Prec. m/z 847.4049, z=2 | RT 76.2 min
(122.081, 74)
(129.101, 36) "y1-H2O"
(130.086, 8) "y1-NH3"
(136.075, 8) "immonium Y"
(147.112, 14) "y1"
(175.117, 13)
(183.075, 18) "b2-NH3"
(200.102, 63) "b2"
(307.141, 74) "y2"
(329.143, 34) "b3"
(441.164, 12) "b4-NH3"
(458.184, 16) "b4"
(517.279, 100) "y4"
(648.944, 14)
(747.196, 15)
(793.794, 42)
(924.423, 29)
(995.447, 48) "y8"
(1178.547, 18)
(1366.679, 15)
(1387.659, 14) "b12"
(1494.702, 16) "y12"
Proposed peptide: AQEELKADYEPLC(+57.02)K (prob. 0.99)
Modified residues: carbamidomethylation on C13 | Molecular formula: C73H116N18O26S | Calculated monoisotopic mass: 1692.8029 Da | Backbone bonds with an ion: 7 of 13 | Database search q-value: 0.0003 | Order not fixed by the main ion series: A1-Q2, L5-K6, A7-E10, P11-L12

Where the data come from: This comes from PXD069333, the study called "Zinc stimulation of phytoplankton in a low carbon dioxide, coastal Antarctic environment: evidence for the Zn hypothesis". Sample conditions: organism: marine phytoplankton community (marine metagenome); material: seawater particulate biomass on GFF filter; setting: coastal Antarctic surface ocean, shipboard incubation. enzyme=trypsin. What were the spectra measured on? Orbitrap Fusion.